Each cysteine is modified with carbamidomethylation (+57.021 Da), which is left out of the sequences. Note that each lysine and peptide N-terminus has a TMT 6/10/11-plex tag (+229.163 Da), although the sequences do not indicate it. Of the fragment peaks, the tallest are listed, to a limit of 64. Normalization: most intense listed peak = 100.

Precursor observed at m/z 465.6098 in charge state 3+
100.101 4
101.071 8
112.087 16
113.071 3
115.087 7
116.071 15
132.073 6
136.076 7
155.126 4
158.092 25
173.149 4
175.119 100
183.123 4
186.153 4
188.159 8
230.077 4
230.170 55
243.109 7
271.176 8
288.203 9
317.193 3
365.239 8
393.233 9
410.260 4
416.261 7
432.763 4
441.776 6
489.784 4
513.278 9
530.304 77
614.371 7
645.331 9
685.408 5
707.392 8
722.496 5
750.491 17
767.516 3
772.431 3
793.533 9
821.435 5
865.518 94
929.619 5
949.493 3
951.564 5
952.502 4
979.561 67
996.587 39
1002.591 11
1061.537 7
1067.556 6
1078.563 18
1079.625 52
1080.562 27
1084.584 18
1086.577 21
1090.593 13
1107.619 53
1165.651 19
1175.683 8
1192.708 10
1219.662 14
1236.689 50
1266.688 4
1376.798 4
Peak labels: 101.071 Q immonium | 112.087 R-NH3 immonium | 136.076 Y immonium | 158.092 y1-NH3 | 175.119 y1 | 230.077 int DN | 230.170 intact tag | 243.109 int NQ | 271.176 y2-NH3 | 288.203 y2 | 365.239 a1 | 393.233 b1 | 416.261 y3 | 513.278 y4-NH3 | 530.304 y4 | 645.331 y5 | 722.496 a2 | 750.491 b2 | 865.518 b3 | 951.564 a4 | 979.561 b4 | 1002.591 y6 | 1079.625 a5 | 1090.593 b5-NH3 | 1107.619 b5
Likeliest peptide: YKDNQLR
Posterior probability: 99%
Modifications: only the fixed ones
Calculated monoisotopic mass: 1393.8083 Da
Error: -0.6 ppm
Explained intensity: 64%
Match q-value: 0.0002
Organism: Staphylococcus aureus

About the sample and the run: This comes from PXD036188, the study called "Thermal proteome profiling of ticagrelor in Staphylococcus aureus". Source species: Staphylococcus aureus. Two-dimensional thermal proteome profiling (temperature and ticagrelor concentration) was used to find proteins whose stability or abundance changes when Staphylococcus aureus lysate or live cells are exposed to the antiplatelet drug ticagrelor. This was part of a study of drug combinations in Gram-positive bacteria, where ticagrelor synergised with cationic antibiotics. The sample: tmt mix: ticagrelor doses and temperatures (2D thermal proteome profiling). Digest: trypsin. Measurements were performed with Q Exactive as the instrument.